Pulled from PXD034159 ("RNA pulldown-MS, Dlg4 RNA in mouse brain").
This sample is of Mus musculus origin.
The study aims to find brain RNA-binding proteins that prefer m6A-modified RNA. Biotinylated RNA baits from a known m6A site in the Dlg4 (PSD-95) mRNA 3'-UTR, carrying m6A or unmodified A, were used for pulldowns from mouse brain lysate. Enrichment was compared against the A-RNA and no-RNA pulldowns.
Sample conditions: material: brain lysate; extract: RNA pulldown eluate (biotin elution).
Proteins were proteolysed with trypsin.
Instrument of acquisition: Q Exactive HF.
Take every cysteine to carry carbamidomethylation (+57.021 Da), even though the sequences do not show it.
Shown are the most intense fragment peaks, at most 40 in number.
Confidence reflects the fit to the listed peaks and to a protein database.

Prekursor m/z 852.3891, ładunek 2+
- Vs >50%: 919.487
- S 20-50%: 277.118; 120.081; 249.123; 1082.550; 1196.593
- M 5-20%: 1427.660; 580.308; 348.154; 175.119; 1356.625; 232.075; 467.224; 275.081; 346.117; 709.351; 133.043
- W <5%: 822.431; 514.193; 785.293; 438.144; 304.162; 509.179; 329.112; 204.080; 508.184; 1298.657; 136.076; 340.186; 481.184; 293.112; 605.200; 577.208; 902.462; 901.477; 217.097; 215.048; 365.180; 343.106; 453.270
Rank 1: FEACNYPLELYER (0.99)
Theoretical neutral mass: 1702.7661 Da; Error: -1.4 ppm; Explained intensity: 94%; Backbone bonds with an ion: 11 of 12; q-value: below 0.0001; Protein match: Protein kinase C gamma type (Prkcg, P63318); Measured neutral mass: 1702.764 Da
Fragment ions: Imm-F 120.081 | Imm-C(cam) 133.043 | Imm-Y 136.076 | y1+ 175.119 | int. AC-CO 204.080 | int. AC 232.075 | a2+ 249.123 | int. CN 275.081 | b2+ 277.118 | int. YE 293.112 | y2+ 304.162 | int. PLE 340.186 | int. ACN 346.117 | b3+ 348.154 | int. CNY 438.144 | int. PLEL 453.270 | y3+ 467.224 | b4+ 508.184 | int. ACNY 509.179 | y4+ 580.308 | b5-NH3+ 605.200 | y5+ 709.351 | b6+ 785.293 | y6+ 822.431 | y7-H2O+ 901.477 | y7-NH3+ 902.462 | y7+ 919.487 | y8+ 1082.550 | y9+ 1196.593 | y10+ 1356.625 | y11+ 1427.660